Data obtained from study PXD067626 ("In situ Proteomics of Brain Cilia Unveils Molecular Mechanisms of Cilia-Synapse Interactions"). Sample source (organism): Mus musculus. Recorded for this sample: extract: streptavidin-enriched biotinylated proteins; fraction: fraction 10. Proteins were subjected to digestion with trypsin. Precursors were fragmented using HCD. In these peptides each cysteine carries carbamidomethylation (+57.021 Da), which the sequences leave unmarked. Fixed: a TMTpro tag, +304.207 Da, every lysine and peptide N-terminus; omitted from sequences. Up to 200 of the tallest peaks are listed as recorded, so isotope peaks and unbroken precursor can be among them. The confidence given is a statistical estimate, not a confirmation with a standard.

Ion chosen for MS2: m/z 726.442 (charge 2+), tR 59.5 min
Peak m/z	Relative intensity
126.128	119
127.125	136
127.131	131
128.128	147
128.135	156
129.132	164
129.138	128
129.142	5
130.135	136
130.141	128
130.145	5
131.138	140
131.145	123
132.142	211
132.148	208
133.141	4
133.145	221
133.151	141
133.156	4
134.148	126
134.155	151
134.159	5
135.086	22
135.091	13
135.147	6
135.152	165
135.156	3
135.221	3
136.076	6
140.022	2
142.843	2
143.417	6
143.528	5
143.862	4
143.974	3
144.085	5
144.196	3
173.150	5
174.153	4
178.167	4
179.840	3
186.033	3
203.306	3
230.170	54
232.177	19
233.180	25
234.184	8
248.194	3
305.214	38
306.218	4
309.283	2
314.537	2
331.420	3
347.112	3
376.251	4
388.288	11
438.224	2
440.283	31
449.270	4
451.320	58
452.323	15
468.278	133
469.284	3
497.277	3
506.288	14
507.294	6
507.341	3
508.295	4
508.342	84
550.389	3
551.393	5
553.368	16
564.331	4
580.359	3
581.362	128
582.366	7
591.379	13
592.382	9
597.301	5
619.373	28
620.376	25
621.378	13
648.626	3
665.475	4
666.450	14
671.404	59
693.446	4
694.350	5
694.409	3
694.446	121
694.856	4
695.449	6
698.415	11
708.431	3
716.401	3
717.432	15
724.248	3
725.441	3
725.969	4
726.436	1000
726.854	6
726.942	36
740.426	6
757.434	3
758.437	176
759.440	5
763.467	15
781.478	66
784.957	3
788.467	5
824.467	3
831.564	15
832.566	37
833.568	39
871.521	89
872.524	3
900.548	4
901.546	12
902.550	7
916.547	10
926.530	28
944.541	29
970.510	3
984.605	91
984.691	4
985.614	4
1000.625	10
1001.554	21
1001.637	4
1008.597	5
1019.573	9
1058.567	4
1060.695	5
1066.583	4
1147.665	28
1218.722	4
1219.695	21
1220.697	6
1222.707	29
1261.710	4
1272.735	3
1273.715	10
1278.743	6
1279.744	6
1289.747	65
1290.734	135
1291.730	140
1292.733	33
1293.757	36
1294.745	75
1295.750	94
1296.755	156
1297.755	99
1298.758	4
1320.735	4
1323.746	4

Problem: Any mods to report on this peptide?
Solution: No.

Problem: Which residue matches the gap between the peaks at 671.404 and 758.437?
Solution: The distance between the peaks is 87.033, which fits the residue mass of serine (S), 87.032.

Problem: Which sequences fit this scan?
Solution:
* YLISYGK [almost certain, 99%]

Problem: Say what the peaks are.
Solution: reporter ion (126.128), reporter ion (127.125), reporter ion (127.131), reporter ion (128.128), reporter ion (128.135), reporter ion (129.132), reporter ion (129.138), reporter ion (129.142), reporter ion (130.135), reporter ion (130.141), reporter ion (130.145), reporter ion (131.138), reporter ion (131.145), reporter ion (132.142), reporter ion (132.148), reporter ion (133.141), reporter ion (133.145), reporter ion (133.151), reporter ion (133.156), reporter ion (134.148), reporter ion (134.155), reporter ion (134.159), reporter ion (135.147), reporter ion (135.152), reporter ion (135.156), imm Y (136.076), intact tag (305.214), intact tag 13C (306.218), a1 (440.283), y1 (451.320), y1 13C (452.323), b1 (468.278), b1 13C (469.284), y2 (508.342), a2 (553.368), b2 (581.362), b2 13C (582.366), a3 (666.450), y3 (671.404), b3 (694.446), b3 13C (695.449), precursor-H2O 2+ (717.432), y4-H2O (740.426), y4 (758.437), y4 13C (759.440), b4-H2O (763.467), b4 (781.478), y5 (871.521), y5 13C (872.524), a5 (916.547), b5-H2O (926.530), b5 (944.541), y6 (984.605), y6 13C (985.614), b6 (1001.554)

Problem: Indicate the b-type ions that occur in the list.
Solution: b1, b2, b3, b4, b5 and b6.